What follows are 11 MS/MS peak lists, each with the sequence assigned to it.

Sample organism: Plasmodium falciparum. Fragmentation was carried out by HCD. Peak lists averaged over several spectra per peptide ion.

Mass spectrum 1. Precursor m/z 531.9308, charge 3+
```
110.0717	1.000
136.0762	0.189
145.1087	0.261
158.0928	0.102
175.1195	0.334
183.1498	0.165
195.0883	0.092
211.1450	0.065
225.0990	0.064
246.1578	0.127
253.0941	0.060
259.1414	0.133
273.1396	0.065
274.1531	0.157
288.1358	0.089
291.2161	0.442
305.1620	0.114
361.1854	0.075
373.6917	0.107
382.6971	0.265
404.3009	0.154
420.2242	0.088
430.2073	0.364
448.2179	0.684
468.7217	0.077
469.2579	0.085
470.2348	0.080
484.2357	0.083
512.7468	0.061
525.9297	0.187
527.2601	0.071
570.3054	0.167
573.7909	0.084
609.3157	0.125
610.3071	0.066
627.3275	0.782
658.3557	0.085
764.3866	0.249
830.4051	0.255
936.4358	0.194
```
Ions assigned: 175.1195: y1 +R; 469.2579: y3 +FF; 570.3054: y4 +T; 627.3275: y5 +G; 764.3866: y6 +H; 382.6971: y6²⁺; 936.4358: y8 +GD; 468.7217: y8²⁺; 573.7909: y10²⁺ +PI; 274.1531: b1 +[iTRAQ4plex]-E; 361.1854: b2 +S; 448.2179: b3 +S; 658.3557: b5 +PI; 830.4051: b7 +GD; 484.2357: b8²⁺ +H; 512.7468: b9²⁺ +G; 158.0928: y1-NH3; 305.1620: y2-NH3; 609.3157: y5-H2O; 610.3071: y5-NH3; 373.6917: y6-H2O²⁺; 430.2073: b3-H2O; 527.2601: b4-H2O; 246.1578: a1; 420.2242: a3; 525.9297: parent-H2O³⁺; 183.1498: internal PI-CO; 195.0883: internal HG; 211.1450: internal PI; 225.0990: internal DH-CO; 253.0941: internal DH; 110.0717: imm(H); 145.1087: tag ion
Match: [iTRAQ4plex]-ESSPIGDHGTFFR
Confidence: 99%

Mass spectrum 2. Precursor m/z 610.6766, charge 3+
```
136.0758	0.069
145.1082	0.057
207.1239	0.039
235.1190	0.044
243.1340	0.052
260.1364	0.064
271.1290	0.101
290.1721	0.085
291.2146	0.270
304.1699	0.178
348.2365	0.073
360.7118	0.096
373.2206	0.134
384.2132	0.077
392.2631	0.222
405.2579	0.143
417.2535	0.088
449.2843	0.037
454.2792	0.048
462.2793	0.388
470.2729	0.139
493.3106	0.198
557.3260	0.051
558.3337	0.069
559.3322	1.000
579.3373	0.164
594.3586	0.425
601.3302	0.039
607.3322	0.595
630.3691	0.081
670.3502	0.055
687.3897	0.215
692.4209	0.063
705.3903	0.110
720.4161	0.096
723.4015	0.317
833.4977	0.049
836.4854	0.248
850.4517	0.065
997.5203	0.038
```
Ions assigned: 291.2146: y1 +K[iTRAQ4plex]; 348.2365: y2 +G; 405.2579: y3 +G; 462.2793: y4 +G; 559.3322: y5 +P; 630.3691: y6 +A; 687.3897: y7 +G; 850.4517: y8 +Y; 997.5203: y9 +F; 260.1364: b1 +[iTRAQ4plex]-D; 373.2206: b2 +L; 470.2729: b3 +P; 607.3322: b4 +H; 304.1699: b4²⁺; 720.4161: b5 +I; 360.7118: b5²⁺; 833.4977: b6 +I; 417.2535: b6²⁺; 579.3373: a4; 692.4209: a5; 207.1239: internal PH-CO; 235.1190: internal PH; 136.0758: imm(Y); 145.1082: tag ion
Match: [iTRAQ4plex]-DLPHIIFYGAPGGGK[iTRAQ4plex]
Confidence: 99%

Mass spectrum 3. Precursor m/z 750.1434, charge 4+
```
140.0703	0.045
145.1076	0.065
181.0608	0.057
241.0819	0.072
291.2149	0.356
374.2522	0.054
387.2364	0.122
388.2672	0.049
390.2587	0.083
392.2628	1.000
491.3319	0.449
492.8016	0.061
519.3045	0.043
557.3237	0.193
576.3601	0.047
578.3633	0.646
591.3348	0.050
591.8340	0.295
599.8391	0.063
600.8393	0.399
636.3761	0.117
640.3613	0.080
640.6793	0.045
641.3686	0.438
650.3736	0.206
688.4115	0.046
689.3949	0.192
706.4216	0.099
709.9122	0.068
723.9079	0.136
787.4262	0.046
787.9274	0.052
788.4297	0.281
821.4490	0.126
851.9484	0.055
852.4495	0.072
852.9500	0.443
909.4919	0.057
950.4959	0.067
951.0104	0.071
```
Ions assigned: 291.2149: y1 +K[iTRAQ4plex]; 392.2628: y2 +T; 491.3319: y3 +V; 578.3633: y4 +S; 706.4216: y5 +Q; 821.4490: y6 +D; 950.4959: y7 +E; 387.2364: b2 +[iTRAQ4plex]-EL; 492.8016: b6²⁺; 557.3237: b7²⁺ +E; 600.8393: b8²⁺ +S; 650.3736: b9²⁺ +V; 723.9079: b10²⁺ +F; 788.4297: b11²⁺ +E; 852.9500: b12²⁺ +E; 909.4919: b13²⁺ +L; 374.2522: y2-H2O; 688.4115: y5-H2O; 689.3949: y5-NH3; 591.8340: b8-H2O²⁺; 641.3686: b9-H2O²⁺; 951.0104: b14-H2O²⁺; 145.1076: tag ion
Match: [iTRAQ4plex]-ELPVK[iTRAQ4plex]EESVFEELTEEDQSVTK[iTRAQ4plex]
Confidence: 99%

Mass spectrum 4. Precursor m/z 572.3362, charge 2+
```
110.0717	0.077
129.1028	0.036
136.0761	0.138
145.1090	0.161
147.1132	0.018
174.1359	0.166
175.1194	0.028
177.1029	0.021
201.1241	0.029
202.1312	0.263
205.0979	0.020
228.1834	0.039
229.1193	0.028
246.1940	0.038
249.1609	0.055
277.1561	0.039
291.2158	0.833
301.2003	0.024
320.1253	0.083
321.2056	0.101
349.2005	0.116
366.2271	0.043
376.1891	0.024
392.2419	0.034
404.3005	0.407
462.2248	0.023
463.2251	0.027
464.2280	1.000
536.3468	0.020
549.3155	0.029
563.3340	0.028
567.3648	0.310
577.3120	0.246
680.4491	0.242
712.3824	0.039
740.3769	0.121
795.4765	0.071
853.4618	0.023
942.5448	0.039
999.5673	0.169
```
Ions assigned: 291.2158: y1 +K[iTRAQ4plex]; 404.3005: y2 +I; 567.3648: y3 +Y; 680.4491: y4 +I; 795.4765: y5 +D; 942.5448: y6 +F; 202.1312: b1 +[iTRAQ4plex]-G; 349.2005: b2 +F; 464.2280: b3 +D; 577.3120: b4 +I; 740.3769: b5 +Y; 853.4618: b6 +I; 174.1359: a1; 321.2056: a2; 549.3155: a4; 712.3824: a5; 563.3340: parent-H2O²⁺; 201.1241: internal DI-CO; 229.1193: internal DI; 249.1609: internal IY-CO; 277.1561: internal IY; 376.1891: internal FDI; 136.0761: imm(Y); 145.1090: tag ion
Match: [iTRAQ4plex]-GFDIYIK[iTRAQ4plex]
Confidence: 99%

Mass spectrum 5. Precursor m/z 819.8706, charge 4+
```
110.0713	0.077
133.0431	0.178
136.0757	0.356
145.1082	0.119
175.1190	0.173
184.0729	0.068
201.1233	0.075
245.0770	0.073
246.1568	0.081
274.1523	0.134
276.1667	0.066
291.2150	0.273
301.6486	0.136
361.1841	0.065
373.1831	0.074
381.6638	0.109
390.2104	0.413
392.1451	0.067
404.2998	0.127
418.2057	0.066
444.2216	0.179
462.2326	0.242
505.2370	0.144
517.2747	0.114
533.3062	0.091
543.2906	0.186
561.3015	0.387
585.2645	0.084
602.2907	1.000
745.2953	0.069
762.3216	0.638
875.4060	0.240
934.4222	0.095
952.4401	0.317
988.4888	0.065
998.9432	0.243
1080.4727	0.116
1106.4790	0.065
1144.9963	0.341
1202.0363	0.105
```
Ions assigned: 175.1190: y1 +R; 276.1667: y2 +T; 390.2104: y3 +N; 505.2370: y4 +D; 602.2907: y5 +P; 301.6486: y5²⁺; 762.3216: y6 +C[Carbamidomethyl]; 381.6638: y6²⁺; 875.4060: y7 +L; 988.4888: y8 +L; 1106.4790: y18²⁺; 274.1523: b1 +[iTRAQ4plex]-E; 361.1841: b2 +S; 462.2326: b3 +T; 561.3015: b4 +V; 952.4401: b7 +FED; 934.4222: b15²⁺; 998.9432: b16²⁺ +E; 1080.4727: b17²⁺ +Y; 1144.9963: b18²⁺ +E; 373.1831: y3-NH3; 585.2645: y5-NH3; 745.2953: y6-NH3; 444.2216: b3-H2O; 543.2906: b4-H2O; 246.1568: a1; 533.3062: a4; 201.1233: internal TV; 245.0770: internal ED; 392.1451: internal FED; 133.0431: imm(C(cam)); 136.0757: imm(Y); 145.1082: tag ion
Match: [iTRAQ4plex]-ESTVFEDLSDEAERDEYELLC[Carbamidomethyl]PDNTR
Confidence: 99%

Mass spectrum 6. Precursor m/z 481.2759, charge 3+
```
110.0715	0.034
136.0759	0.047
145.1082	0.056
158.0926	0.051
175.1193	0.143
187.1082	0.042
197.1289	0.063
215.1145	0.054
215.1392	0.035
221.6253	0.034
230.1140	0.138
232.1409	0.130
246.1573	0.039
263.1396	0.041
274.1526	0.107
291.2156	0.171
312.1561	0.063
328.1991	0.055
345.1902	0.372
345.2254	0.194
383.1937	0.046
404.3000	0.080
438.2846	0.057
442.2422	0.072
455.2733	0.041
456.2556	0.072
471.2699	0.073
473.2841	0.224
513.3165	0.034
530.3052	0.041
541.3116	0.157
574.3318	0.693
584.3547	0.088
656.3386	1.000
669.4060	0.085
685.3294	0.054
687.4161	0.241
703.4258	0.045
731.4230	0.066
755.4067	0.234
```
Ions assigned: 175.1193: y1 +R; 232.1409: y2 +G; 345.2254: y3 +I; 473.2841: y4 +Q; 574.3318: y5 +T; 687.4161: y6 +L; 274.1526: b1 +[iTRAQ4plex]-E; 345.1902: b2 +A; 442.2422: b3 +P; 541.3116: b4 +V; 656.3386: b5 +D; 755.4067: b6 +V; 158.0926: y1-NH3; 215.1145: y2-NH3; 328.1991: y3-NH3; 455.2733: y4-H2O; 456.2556: y4-NH3; 669.4060: y6-H2O; 246.1573: a1; 513.3165: a4; 197.1289: internal PV; 215.1392: internal LT; 230.1140: internal TQ; 312.1561: internal PVD; 383.1937: internal APVD; 145.1082: tag ion
Match: [iTRAQ4plex]-EAPVDVLTQIGR
Confidence: 99%

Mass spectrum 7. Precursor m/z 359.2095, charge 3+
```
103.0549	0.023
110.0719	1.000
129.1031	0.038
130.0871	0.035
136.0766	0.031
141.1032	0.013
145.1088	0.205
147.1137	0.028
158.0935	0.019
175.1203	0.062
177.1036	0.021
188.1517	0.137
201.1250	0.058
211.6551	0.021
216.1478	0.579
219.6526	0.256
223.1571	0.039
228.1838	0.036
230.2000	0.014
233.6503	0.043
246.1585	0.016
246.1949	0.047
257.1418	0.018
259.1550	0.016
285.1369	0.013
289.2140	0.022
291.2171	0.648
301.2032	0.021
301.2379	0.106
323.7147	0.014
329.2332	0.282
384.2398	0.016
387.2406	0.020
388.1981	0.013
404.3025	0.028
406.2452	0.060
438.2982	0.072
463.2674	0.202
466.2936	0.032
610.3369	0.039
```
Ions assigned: 291.2171: y1 +K[iTRAQ4plex]; 406.2452: y2 +D; 463.2674: y3 +G; 610.3369: y4 +F; 216.1478: b1 +[iTRAQ4plex]-A; 329.2332: b2 +I; 466.2936: b3 +H; 233.6503: b3²⁺; 188.1517: a1; 301.2379: a2; 438.2982: a3; 257.1418: internal HF-CO; 285.1369: internal HF; 110.0719: imm(H); 145.1088: tag ion
Match: [iTRAQ4plex]-AIHFGDK[iTRAQ4plex]
Confidence: 99%

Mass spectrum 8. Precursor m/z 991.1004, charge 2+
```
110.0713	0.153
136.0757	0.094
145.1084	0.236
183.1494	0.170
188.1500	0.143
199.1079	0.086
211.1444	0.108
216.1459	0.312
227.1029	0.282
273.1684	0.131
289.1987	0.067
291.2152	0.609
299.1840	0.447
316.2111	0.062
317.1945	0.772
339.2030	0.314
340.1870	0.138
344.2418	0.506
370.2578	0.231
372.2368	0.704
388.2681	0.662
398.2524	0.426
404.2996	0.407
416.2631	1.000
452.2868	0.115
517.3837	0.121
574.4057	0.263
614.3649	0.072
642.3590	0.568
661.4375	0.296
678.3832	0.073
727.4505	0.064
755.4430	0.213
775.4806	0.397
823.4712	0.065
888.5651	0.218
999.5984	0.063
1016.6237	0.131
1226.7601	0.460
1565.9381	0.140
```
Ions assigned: 291.2152: y1 +K[iTRAQ4plex]; 404.2996: y2 +L; 517.3837: y3 +L; 574.4057: y4 +G; 661.4375: y5 +S; 775.4806: y6 +N; 888.5651: y7 +I; 1016.6237: y8 +Q; 1226.7601: y10 +PI; 1565.9381: y13 +PEI; 216.1459: b1 +[iTRAQ4plex]-A; 317.1945: b2 +T; 416.2631: b3 +V; 642.3590: b5 +PE; 755.4430: b6 +I; 999.5984: y8-NH3; 299.1840: b2-H2O; 398.2524: b3-H2O; 188.1500: a1; 289.1987: a2; 388.2681: a3; 614.3649: a5; 727.4505: a6; 183.1494: internal IP-CO; 199.1079: internal PE-CO; 211.1444: internal IP; 227.1029: internal PE; 339.2030: internal PIQ; 340.1870: internal PEI; 452.2868: internal IPIQ; 678.3832: internal PEIPIQ; 145.1084: tag ion
Match: [iTRAQ4plex]-ATVPEIPIQINSGLLK[iTRAQ4plex]
Confidence: 99%

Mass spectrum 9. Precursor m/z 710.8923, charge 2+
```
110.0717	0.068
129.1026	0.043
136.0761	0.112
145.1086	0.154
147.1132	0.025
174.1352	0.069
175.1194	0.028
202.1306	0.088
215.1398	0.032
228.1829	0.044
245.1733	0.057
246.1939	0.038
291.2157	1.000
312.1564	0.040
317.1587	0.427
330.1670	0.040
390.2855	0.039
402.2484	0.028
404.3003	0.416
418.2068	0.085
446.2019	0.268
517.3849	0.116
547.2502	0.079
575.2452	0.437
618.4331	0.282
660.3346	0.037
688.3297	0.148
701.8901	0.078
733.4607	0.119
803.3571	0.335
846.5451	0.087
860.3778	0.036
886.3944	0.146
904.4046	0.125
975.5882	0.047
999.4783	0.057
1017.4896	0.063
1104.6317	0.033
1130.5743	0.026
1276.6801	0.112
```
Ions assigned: 291.2157: y1 +K[iTRAQ4plex]; 404.3003: y2 +I; 517.3849: y3 +L; 618.4331: y4 +T; 733.4607: y5 +D; 846.5451: y6 +L; 975.5882: y7 +E; 1104.6317: y8 +E; 202.1306: b1 +[iTRAQ4plex]-G; 317.1587: b2 +D; 446.2019: b3 +E; 575.2452: b4 +E; 688.3297: b5 +L; 803.3571: b6 +D; 904.4046: b7 +T; 1017.4896: b8 +L; 1130.5743: b9 +I; 886.3944: b7-H2O; 999.4783: b8-H2O; 174.1352: a1; 418.2068: a3; 547.2502: a4; 660.3346: a5; 701.8901: parent-H2O²⁺; 215.1398: internal TL; 312.1564: internal LDT-H2O; 330.1670: internal LDT; 145.1086: tag ion
Match: [iTRAQ4plex]-GDEELDTLIK[iTRAQ4plex]
Confidence: 99%

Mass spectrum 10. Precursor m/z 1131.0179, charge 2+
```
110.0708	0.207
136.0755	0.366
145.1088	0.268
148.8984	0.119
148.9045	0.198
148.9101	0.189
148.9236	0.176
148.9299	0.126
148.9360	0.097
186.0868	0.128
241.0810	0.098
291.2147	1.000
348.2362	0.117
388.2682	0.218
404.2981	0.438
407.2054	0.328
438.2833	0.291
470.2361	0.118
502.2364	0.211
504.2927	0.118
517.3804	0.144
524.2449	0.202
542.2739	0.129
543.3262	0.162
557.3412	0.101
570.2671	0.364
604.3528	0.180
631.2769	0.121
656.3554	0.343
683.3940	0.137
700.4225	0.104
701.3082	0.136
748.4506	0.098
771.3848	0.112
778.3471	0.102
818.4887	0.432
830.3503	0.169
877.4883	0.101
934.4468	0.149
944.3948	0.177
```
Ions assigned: 291.2147: y1 +K[iTRAQ4plex]; 438.2833: y2 +F; 656.3554: y4 +SM; 771.3848: y5 +D; 934.4468: y6 +Y; 407.2054: b2 +[iTRAQ4plex]-FD; 570.2671: b3 +Y; 701.3082: b4 +M; 830.3503: b5 +E; 944.3948: b6 +N; 542.2739: a3; 110.0708: imm(H); 136.0755: imm(Y); 145.1088: tag ion
Match: [iTRAQ4plex]-FDYMENVHFYDSMFK[iTRAQ4plex]
Confidence: 99%

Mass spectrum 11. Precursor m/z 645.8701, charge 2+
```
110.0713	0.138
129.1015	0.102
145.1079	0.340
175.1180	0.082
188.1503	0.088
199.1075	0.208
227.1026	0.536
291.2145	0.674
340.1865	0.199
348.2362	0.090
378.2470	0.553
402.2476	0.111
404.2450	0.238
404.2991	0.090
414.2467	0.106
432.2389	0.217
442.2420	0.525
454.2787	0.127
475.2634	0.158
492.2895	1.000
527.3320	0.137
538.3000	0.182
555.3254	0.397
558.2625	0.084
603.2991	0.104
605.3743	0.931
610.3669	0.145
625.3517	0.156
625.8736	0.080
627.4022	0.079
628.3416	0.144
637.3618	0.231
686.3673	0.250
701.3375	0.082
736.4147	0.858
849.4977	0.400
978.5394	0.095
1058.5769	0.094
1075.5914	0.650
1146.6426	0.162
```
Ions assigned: 291.2145: y1 +K[iTRAQ4plex]; 378.2470: y2 +S; 492.2895: y3 +N; 605.3743: y4 +L; 736.4147: y5 +M; 849.4977: y6 +I; 978.5394: y7 +E; 1075.5914: y8 +P; 538.3000: y8²⁺; 442.2420: b3 +[iTRAQ4plex]-APE; 555.3254: b4 +I; 686.3673: b5 +M; 475.2634: y3-NH3; 188.1503: a1; 414.2467: a3; 527.3320: a4; 637.3618: parent-NH3²⁺; 199.1075: internal PE-CO; 227.1026: internal PE; 340.1865: internal PEI; 145.1079: tag ion
Match: [iTRAQ4plex]-APEIMLNSK[iTRAQ4plex]
Confidence: 99%